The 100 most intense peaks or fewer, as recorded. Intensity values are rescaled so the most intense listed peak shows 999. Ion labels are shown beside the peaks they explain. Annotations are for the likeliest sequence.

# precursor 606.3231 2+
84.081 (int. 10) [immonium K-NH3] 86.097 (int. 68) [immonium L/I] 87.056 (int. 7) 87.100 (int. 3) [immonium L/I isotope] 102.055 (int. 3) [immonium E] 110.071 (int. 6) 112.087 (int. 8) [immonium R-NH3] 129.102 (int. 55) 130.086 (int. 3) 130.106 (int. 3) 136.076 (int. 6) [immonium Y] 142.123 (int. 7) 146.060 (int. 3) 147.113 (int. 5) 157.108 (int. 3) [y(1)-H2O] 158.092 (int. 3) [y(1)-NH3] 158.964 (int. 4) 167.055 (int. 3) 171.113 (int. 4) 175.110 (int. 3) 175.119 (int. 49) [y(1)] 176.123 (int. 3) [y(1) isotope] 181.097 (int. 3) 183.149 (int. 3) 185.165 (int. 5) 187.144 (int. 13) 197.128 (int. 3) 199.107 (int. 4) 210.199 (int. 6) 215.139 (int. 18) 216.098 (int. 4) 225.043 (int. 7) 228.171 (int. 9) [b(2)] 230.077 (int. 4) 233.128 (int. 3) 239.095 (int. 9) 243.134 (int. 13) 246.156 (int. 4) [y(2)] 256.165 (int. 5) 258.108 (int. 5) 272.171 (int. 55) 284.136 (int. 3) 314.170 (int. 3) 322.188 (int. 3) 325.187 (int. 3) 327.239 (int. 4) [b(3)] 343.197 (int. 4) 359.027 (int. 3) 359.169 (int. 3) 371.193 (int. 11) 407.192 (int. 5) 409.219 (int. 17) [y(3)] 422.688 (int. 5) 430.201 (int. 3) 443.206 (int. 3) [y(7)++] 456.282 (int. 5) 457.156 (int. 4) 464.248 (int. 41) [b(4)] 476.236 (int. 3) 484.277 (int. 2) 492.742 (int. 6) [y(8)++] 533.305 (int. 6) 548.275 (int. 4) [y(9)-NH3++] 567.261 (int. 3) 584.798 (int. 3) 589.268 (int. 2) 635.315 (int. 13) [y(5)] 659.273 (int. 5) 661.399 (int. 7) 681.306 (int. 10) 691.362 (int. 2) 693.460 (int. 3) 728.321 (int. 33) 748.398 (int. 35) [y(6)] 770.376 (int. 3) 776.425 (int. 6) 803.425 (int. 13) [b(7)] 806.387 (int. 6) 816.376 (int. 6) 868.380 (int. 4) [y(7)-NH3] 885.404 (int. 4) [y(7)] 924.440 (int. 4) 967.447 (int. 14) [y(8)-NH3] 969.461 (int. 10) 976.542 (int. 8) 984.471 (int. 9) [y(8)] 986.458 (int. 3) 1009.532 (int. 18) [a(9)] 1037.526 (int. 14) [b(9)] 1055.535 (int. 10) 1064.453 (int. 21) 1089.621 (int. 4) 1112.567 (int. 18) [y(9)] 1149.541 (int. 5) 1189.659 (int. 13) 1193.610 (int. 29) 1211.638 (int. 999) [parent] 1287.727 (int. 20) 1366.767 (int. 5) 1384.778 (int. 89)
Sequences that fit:
1. VKVDLPEYAR + a sodium ion in place of a proton (+21.982 Da) (site open)	90%
Protein's organism: Candidatus Nitrosocaldus
Neutral mass: 1210.632 Da

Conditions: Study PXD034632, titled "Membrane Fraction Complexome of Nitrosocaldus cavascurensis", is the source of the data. Sample organism: Candidatus Nitrosocaldus cavascurensis. Sample details: material: cell membrane fraction; medium: freshwater medium with 1 mM ammonium chloride and 1 mM pyruvate; setting: bioreactor batch culture at 68 °C, pH 7.0; extract: n-dodecyl-beta-D-maltoside solubilized membrane proteins, blue-native PAGE gel bands. The proteins were cleaved with trypsin. MS instrument: Q Exactive HF. Charge deconvolution was applied to those fragments whose charge was readable.